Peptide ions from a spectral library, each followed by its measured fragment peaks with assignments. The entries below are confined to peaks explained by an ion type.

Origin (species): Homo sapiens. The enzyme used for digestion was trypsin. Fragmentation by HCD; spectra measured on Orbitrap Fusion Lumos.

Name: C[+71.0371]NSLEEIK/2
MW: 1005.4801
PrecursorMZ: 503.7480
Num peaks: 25
129.102 28 y1-H2O+
130.086 25 y1-NH3+
147.059 66 a1+
147.113 55 y1+
260.197 55 y2+
272.071 18 b2-NH3+
289.097 30 b2+
330.168 7 internal SLE
358.119 7 b3-H2O+
359.104 8 b3-NH3+
371.230 20 y3-H2O+
372.178 12 internal LEE
376.130 16 b3+
389.241 21 y3+
459.211 23 internal SLEE
495.239 15 p-NH3++
500.273 12 y4-H2O+
518.284 41 y4+
601.233 5 b5-NH3+
631.368 31 y5+
700.390 6 y6-H2O+
718.401 100 y6+
730.281 7 b6-NH3+
815.415 15 y7-NH3+
832.444 47 y7+
Reliability: 90%

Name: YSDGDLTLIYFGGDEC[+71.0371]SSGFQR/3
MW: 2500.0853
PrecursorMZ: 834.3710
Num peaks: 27
175.119 19 y1+
262.119 9 internal FGG
283.144 24 internal YF-CO
303.178 14 y2+
311.139 10 internal YF
377.146 8 internal FGGD
507.268 25 y4+
538.179 10 b5+
594.302 37 y5+
651.257 8 b6+
680.785 13 y12++
681.330 55 y6+
734.304 15 b7-H2O+
752.313 10 b7+
762.316 11 y13++
847.384 23 b8-H2O+
855.380 59 y7+
865.396 21 b8+
960.461 16 b9-H2O+
966.413 10 y8-H2O+
984.422 28 y8+
1099.448 14 y9+
1156.470 32 y10+
1195.483 8 y11-H2O+
1213.489 100 y11+
1360.557 38 y12+
1523.623 17 y13+
Reliability: 90%